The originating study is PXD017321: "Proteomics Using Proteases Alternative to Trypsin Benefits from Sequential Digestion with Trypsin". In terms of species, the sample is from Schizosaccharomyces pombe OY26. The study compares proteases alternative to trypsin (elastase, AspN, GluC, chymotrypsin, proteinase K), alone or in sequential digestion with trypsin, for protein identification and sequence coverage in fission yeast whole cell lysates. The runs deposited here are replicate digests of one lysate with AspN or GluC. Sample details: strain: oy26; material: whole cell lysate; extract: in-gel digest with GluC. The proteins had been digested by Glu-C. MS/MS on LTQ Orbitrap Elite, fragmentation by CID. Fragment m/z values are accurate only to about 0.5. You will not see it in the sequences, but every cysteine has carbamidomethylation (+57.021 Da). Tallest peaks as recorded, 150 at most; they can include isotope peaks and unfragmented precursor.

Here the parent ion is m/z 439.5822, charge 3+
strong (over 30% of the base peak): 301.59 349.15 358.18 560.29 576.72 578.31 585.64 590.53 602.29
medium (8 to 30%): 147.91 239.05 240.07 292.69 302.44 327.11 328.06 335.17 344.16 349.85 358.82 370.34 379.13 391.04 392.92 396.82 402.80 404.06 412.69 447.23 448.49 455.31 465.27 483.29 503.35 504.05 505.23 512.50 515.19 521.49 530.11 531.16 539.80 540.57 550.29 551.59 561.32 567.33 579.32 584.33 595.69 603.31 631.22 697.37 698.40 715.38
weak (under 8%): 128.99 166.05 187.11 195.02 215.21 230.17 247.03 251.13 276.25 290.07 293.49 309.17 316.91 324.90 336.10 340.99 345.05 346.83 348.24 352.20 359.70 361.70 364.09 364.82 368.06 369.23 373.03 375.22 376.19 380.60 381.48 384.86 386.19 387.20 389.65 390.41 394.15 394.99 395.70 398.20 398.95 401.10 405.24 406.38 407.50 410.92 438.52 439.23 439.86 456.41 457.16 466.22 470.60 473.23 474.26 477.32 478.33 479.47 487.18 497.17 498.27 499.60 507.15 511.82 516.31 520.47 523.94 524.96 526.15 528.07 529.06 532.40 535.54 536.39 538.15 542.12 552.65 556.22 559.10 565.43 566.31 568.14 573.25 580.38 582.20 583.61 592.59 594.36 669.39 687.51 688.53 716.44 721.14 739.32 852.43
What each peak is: y5 602.29, y5++ 301.59, b10++ 585.64, b5 578.31, b5-H2O 560.29, b6-H2O++ 349.15, b6++ 358.18, y10++ 590.53, y9++ 539.80, b6-H2O 697.37, y5 isotope 603.31, b5-H2O isotope 561.32, b5 isotope 579.32, y6++ 370.34, b2 239.05, b6 715.38, y1 147.91, y4 505.23, b4 465.27, b9++ 521.49, b6-H2O isotope 698.40, y3 404.06, y8++ 483.29, b4-H2O 447.23, b6 isotope 716.44, b3 352.20, y6 739.32, y3 isotope 405.24, y7 852.43
ID: HTIILHPTQKE (0.99)
Theoretical neutral mass: 1315.7248 Da; Explained intensity: 47%; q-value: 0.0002; Protein match: Methionine aminopeptidase 2 (fma2, O60085); Location: 408-418; Organism: Schizosaccharomyces pombe; Neutral mass: 1315.725 Da; Stretches of unproven order: none